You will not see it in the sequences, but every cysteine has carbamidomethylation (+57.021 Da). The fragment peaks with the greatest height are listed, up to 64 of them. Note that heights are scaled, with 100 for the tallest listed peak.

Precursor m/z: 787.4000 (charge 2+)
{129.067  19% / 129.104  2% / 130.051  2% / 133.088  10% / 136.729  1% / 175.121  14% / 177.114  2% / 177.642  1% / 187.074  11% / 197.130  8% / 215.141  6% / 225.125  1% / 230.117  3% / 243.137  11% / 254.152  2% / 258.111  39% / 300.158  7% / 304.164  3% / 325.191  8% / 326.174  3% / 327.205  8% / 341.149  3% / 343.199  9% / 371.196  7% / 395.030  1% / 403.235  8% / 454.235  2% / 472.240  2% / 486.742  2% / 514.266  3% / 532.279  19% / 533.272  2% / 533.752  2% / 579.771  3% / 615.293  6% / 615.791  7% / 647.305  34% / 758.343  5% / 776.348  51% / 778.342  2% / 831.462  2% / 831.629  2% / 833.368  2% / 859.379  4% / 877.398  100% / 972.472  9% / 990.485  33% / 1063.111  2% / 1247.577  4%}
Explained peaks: y(1) +R at 175.121; y(2) +E at 304.164; y(3) +V at 403.235; y(4) +E at 532.279; y(5) +D at 647.305; y(6) +E at 776.348; y(7) +T at 877.398; y(8) +L at 990.485; y(11) +AGE at 1247.577; y(4)-H2O at 514.266; y(6)-H2O at 758.343; y(7)-H2O at 859.379; y(8)-H2O at 972.472; y(8)-H2O²⁺ at 486.742; y(10)-H2O²⁺ at 579.771; y(11)-H2O²⁺ at 615.293; y(11)-NH3²⁺ at 615.791; int. AG at 129.067; int. GE at 187.074; int. LT-H2O at 197.130; int. LT at 215.141; int. EL-H2O at 225.125; int. EL at 243.137; int. AGE at 258.111; int. GEL at 300.158; int. AGEL at 371.196
Leading candidate: [Acetyl]-KRAGELTEDEVER, high, 99%
Precursor error: +7.0 ppm | Bond coverage: 9 of 12 | Protein match: Small ribosomal subunit protein uS13 (RPS18, P62269) | Protein positions: 54-66 | Protein's organism: Homo sapiens | Measured neutral mass: 1572.785 Da | Residues the ladder does not order: K1-R2, A3-E5

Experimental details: The sample analysed here came from Homo sapiens. Note that fragmentation was by HCD.